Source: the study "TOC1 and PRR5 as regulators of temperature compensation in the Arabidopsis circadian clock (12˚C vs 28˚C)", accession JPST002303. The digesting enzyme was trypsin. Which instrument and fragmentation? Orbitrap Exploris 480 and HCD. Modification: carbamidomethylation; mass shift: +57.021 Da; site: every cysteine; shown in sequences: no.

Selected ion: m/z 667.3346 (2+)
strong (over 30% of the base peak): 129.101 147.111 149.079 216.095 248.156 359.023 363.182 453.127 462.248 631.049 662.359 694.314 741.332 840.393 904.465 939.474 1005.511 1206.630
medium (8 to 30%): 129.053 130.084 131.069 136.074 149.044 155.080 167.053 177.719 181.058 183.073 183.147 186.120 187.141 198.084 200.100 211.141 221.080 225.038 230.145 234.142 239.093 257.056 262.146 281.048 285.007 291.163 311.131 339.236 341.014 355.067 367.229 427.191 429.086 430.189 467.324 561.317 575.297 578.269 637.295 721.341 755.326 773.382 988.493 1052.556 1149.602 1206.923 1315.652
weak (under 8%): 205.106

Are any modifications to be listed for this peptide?
Yes. To report: acetylation on the N-terminus.

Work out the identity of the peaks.
129.101 (y1-H2O); 130.084 (y1-NH3); 147.111 (y1); 183.073 (b2-H2O); 230.145 (y2-H2O); 248.156 (y2); 311.131 (b3-H2O); 363.182 (y3); 430.189 (b4); 462.248 (y4); 561.317 (y5); 662.359 (y6); 755.326 (b7-H2O); 773.382 (y7-NH3); 904.465 (y8); 988.493 (y9-NH3); 1005.511 (y9)

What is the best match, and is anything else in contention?
* [Acetyl]-ASQTNQTVVDTK (confident, 99%)
Probably co-isolated: KGPLVVYGTEGSK, charge 2, m/z 667.87; its peaks: 186.120 (b2); 234.142 (y2); 291.163 (y3); 578.269 (y6); 741.332 (y7); 1052.556 (y10); 1149.602 (y11)